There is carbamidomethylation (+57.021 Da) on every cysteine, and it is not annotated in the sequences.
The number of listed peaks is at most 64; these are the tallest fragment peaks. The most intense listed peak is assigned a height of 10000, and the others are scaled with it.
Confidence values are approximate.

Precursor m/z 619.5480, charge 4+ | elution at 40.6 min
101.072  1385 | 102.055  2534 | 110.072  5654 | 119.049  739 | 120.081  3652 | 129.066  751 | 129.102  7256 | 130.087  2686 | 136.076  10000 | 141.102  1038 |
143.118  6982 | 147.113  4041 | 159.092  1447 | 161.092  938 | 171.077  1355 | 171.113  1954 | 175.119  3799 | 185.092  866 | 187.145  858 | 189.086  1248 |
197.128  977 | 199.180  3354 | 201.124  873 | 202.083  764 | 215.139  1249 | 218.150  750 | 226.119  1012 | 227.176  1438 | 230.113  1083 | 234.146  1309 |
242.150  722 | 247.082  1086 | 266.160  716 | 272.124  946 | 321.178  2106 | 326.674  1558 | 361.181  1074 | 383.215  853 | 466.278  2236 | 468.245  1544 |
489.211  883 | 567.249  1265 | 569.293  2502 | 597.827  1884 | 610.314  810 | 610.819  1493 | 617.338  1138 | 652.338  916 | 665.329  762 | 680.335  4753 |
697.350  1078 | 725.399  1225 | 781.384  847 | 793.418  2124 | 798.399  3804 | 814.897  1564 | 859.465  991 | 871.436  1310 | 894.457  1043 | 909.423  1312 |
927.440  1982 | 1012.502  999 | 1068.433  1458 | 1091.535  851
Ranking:
* KHGDEIITSTTSNYETQTFSSK with an M+1 precursor (confidence 90%)
Mods: none; Molecular formula: C105H164N28O41; Bond coverage: 12 of 21; Protein: Pre-mRNA-processing-splicing factor 8 (PRPF8, Q6P2Q9); Position in protein: 2049-2070; Order not fixed by the main ion series: K1-H2, G3-E5, T8-Y14
Fragment annotation: 101.072: imm(Q), 102.055: imm(E), 110.072: imm(H), 120.081: imm(F), 129.102: y1-H2O+, 130.087: y1-NH3+, 136.076: imm(Y), 147.113: y1+, 161.092: y3++, 171.077: TS-H2O internal, 187.145: IT-CO internal, 189.086: TS internal, 197.128: IT-H2O internal, 199.180: II-CO internal, 202.083: SN internal, 215.139: IT internal, 227.176: II internal, 230.113: TQ internal, 234.146: y2+, 266.160: b2+, 321.178: y3+, 468.245: y4+, 567.249: b5+, 569.293: y5+, 652.338: a6+, 680.335: b6+, 697.350: y6+, 793.418: b7+, 798.399: y7+, 909.423: y8-H2O+, 927.440: y8+

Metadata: The sample analysed here came from Homo sapiens. Experimental condition: material: liver tissue; method: LC-MS/MS, Q Exactive HF. The fragmentation method was HCD.